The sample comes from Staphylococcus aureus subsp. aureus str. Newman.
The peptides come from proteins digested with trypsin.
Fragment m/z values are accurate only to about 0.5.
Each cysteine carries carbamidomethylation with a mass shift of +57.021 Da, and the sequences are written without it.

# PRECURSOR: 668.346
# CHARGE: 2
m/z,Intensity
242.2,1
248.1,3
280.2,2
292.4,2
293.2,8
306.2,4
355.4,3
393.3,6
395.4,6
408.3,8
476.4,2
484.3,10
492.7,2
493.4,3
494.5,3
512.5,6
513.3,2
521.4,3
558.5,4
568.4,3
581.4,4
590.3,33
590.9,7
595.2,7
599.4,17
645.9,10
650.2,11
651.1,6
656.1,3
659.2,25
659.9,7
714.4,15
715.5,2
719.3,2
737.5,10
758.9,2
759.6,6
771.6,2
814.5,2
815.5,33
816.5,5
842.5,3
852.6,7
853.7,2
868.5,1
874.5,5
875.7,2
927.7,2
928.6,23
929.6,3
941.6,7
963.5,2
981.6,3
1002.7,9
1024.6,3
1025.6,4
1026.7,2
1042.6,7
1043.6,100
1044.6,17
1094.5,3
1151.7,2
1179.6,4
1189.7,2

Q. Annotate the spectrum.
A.
242.2: y2
293.2: b2
659.2: precursor-H2O²⁺
815.5: y7
816.5: y7 iso1
928.6: y8
929.6: y8 iso1
1025.6: y9-H2O
1043.6: y9
1044.6: y9 iso1
1094.5: b9

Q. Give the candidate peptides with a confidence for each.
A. YEDLDGK(+8.01)K(+8.01)ESK(+8.01) (prob. 95%)